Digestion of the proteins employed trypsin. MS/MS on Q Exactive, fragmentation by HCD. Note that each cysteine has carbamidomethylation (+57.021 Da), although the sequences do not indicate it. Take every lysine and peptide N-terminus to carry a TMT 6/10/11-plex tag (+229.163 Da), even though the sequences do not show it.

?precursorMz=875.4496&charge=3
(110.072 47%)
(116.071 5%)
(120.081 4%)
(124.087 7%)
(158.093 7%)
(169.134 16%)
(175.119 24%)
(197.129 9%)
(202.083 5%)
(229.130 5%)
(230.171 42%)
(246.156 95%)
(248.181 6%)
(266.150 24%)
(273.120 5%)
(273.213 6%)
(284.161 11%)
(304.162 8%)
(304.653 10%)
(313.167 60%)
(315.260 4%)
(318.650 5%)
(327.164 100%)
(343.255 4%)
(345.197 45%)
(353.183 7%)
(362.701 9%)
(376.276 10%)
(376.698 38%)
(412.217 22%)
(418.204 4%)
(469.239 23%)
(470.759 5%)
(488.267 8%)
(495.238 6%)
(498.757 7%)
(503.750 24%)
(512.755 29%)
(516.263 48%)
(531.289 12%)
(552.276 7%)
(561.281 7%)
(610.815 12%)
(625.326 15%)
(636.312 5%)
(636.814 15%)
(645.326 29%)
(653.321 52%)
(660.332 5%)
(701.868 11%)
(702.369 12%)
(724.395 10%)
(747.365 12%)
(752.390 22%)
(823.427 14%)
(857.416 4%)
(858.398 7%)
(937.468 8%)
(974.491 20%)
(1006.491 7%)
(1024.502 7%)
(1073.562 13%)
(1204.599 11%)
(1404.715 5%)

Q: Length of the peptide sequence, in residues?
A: The peptide has 23 residues.

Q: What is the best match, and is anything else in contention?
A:
1. N(deam)GNHVANSPVSIMVVQSEIGDAR (0.99)

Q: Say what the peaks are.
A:
| m/z | ion |
|---|---|
| 110.072 | Imm-H |
| 158.093 | y1-NH3 |
| 169.134 | int PV-CO |
| 175.119 | y1 |
| 197.129 | int PV |
| 202.083 | int NS |
| 229.130 | y2-NH3 |
| 230.171 | intact tag |
| 246.156 | y2 |
| 266.150 | y5²⁺ |
| 273.120 | int ANS |
| 284.161 | int SPV |
| 318.650 | b4-NH3²⁺ |
| 327.164 | b4²⁺ |
| 345.197 | b1 |
| 376.698 | b5²⁺ |
| 412.217 | b6²⁺ |
| 418.204 | y4 |
| 469.239 | b7²⁺ |
| 488.267 | a3 |
| 503.750 | b8-H2O²⁺ |
| 512.755 | b8²⁺ |
| 516.263 | b3 |
| 531.289 | y5 |
| 552.276 | b9-H2O²⁺ |
| 561.281 | b9²⁺ |
| 610.815 | b10²⁺ |
| 625.326 | a4 |
| 645.326 | b11-H2O²⁺ |
| 653.321 | b4 |
| 660.332 | y6 |
| 701.868 | b12-H2O²⁺ |
| 702.369 | b12-H2O²⁺+i |
| 724.395 | a5 |
| 747.365 | y7 |
| 752.390 | b5 |
| 823.427 | b6 |
| 857.416 | y8-H2O |
| 858.398 | y8-NH3 |
| 937.468 | b7 |
| 974.491 | y9 |
| 1006.491 | b8-H2O |
| 1024.502 | b8 |
| 1073.562 | y10 |
| 1204.599 | y11 |
| 1404.715 | y13 |

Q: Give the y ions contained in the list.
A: y1, y2, y4, y5, y6, y7, y9, y10, y11 and y13.